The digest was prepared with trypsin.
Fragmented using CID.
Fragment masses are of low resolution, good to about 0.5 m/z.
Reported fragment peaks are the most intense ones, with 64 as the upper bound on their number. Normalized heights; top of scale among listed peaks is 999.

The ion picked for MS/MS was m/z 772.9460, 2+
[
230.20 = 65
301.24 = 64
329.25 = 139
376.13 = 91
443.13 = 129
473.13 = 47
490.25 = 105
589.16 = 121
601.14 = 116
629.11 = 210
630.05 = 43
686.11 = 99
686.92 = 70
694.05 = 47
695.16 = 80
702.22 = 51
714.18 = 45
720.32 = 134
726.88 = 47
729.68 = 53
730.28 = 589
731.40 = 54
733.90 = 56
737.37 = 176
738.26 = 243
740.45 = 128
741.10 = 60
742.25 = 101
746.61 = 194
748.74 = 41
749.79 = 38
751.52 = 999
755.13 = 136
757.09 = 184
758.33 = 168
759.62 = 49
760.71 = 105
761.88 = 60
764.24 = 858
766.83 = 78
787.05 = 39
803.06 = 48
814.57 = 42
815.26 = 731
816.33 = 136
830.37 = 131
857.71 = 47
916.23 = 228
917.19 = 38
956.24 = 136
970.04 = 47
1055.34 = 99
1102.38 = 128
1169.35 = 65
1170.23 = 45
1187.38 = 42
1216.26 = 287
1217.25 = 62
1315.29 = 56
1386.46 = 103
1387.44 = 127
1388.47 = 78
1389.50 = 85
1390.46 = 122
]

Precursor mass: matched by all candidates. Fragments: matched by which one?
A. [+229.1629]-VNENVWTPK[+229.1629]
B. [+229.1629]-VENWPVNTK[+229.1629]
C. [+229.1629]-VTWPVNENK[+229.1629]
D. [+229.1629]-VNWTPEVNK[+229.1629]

(D)
Matched b and y ions per candidate: 9 for A, 6 for B, 7 for C and 14 for D.

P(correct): 99%
Identified fragments:
| m/z | ion |
|---|---|
| 329.25 | b1 |
| 376.13 | y1 |
| 443.13 | b2 |
| 473.13 | y2-NH3 |
| 490.25 | y2 |
| 589.16 | y3 |
| 601.14 | a3 |
| 629.11 | b3 |
| 630.05 | b3 13C |
| 702.22 | a4 |
| 730.28 | b4 |
| 731.40 | b4 13C |
| 815.26 | y5 |
| 816.33 | y5 13C |
| 916.23 | y6 |
| 917.19 | y6 13C |
| 956.24 | b6 |
| 1055.34 | b7 |
| 1102.38 | y7 |
| 1169.35 | b8 |
| 1170.23 | b8 13C |
| 1216.26 | y8 |
| 1217.25 | y8 13C |